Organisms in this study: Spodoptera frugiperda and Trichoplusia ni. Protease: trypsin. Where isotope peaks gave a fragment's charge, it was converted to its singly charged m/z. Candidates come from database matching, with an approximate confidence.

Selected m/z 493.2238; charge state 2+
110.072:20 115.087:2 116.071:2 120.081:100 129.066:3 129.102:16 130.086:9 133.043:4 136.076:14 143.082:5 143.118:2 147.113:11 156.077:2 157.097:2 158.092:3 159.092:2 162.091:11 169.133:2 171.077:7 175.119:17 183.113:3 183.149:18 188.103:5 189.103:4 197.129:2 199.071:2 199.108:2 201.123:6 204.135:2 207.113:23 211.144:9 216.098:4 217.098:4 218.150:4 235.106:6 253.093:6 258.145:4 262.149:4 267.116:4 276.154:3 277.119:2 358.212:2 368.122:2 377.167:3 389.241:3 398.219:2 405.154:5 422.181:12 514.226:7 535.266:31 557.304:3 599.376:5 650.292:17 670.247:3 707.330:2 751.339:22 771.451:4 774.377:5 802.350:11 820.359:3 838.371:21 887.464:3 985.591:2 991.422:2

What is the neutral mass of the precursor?
(m/z − 1.00728) × 2 = 984.433 Da.

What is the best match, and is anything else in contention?
FSTDLC(+57.02)SR
Match probability: 99%

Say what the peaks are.
mz,ion
120.081,immonium F
535.266,y4
207.113,a2
751.339,y6
838.371,y7
175.119,y1
650.292,y5
422.181,y3
235.106,b2
405.154,y3-NH3
262.149,y2
217.098,b2-H2O
133.043,immonium C(cam)
158.092,y1-NH3
820.359,y7-H2O